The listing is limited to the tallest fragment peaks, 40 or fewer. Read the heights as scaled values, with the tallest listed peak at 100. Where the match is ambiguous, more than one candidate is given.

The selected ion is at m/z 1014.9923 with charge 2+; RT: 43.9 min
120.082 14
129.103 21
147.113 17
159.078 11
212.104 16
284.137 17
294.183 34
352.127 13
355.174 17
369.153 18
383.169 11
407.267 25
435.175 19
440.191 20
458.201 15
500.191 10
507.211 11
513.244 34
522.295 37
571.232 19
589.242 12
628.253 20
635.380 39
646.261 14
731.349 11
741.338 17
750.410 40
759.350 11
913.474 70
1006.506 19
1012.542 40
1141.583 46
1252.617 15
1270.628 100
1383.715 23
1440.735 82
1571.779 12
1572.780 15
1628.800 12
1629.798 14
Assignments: imm F (120.082) | y(1)-H2O (129.103) | y(1) (147.113) | b(2) (159.078) | b(3)-H2O (212.104) | y(2) (294.183) | b(6)-H2O (383.169) | y(3) (407.267) | b(7)-H2O (440.191) | b(7) (458.201) | int EVYD (507.211) | y(4) (522.295) | b(8)-H2O (571.232) | b(8) (589.242) | b(9)-H2O (628.253) | y(5) (635.380) | b(9) (646.261) | b(10)-H2O (741.338) | y(6) (750.410) | b(10) (759.350) | y(7) (913.474) | y(8) (1012.542) | y(9) (1141.583) | y(10)-H2O (1252.617) | y(10) (1270.628) | y(11) (1383.715) | y(12) (1440.735) | y(13) (1571.779) | y(13) 13C (1572.780) | y(14) (1628.800) | y(14) 13C (1629.798)
Putative peptide: ASAGGGGMGIEEVYDLDLFK
Confidence: very strong
Not ruled out: none
Monoisotopic mass: 2027.9510 Da
Precursor error: +9.4 ppm
Share of listed intensity explained: 84%
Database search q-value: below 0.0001
Source protein: biotin carboxylase (DVU_2226, Q729X1)
Protein positions: 174-193
Precursor neutral mass: 2027.970 Da

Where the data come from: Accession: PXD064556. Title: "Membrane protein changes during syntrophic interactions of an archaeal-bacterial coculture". Species listed for the study: Nitratidesulfovibrio vulgaris str. Hildenborough and Methanococcus maripaludis S2. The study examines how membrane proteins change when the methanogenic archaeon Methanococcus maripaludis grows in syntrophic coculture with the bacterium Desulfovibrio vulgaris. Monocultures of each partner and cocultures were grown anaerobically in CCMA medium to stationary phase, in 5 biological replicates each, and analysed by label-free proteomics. Sample conditions: material: whole cells; medium: CCMA medium, anaerobic, 37 °C; time: stationary phase. Cleavage enzyme: trypsin. The instrument was Orbitrap Exploris 480, and the fragmentation method was HCD.